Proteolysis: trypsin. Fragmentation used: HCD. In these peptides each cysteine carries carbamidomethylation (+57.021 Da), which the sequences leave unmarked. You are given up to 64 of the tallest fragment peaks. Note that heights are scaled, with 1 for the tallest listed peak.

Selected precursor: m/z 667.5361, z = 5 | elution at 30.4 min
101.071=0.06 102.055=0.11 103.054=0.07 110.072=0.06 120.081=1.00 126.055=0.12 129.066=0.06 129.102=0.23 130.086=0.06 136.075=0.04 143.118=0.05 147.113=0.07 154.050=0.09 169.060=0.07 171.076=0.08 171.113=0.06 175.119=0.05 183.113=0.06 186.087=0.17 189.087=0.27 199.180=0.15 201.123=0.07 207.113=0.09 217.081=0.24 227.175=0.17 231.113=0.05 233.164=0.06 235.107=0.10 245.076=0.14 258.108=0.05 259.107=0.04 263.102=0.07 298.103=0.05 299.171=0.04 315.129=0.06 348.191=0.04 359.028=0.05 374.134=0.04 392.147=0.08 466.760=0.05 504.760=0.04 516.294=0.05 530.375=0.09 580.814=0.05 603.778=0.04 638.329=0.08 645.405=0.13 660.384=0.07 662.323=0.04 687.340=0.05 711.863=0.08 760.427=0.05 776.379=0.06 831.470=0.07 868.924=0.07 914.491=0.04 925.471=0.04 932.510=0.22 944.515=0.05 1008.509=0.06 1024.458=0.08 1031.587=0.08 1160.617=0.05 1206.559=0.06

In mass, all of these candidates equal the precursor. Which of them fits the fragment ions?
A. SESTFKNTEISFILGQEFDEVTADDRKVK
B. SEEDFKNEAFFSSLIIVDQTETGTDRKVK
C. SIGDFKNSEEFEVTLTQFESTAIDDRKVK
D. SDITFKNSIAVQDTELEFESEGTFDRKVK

Choice A, SESTFKNTEISFILGQEFDEVTADDRKVK. Counting the matched b and y ions gives 18 for A, 4 for B, 5 for C and 3 for D.

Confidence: near certain
Peak identities:
y1: 147.113
y4: 530.375
y5: 645.405
y6: 760.427
y7: 831.470
y8: 932.510
y8^2+: 466.760
y9: 1031.587
y9^2+: 516.294
y10: 1160.617
y10^2+: 580.814
y11^2+: 638.329
y12^2+: 711.863
y13^2+: 776.379
y15^2+: 868.924
y16^2+: 925.471
b2: 217.081
b9: 1024.458
y1-H2O: 129.102
y1-NH3: 130.086
y8-H2O: 914.491
b6-H2O: 662.323
b11-H2O: 1206.559
b11-H2O^2+: 603.778
a2: 189.087
internal LG-CO: 143.118
internal LG: 171.113
internal IS-H2O: 183.113
internal GQ: 186.087
internal IL-CO: 199.180
internal IS: 201.123
internal SF-CO: 207.113
internal IL: 227.175
internal SF: 235.107
internal DE: 245.076
internal QE: 258.108
internal FD: 263.102
internal LGQ: 299.171
internal GQE: 315.129
internal ISF: 348.191
internal EFD-H2O: 374.134
internal EFD: 392.147
imm(Q): 101.071
imm(E): 102.055
imm(F): 120.081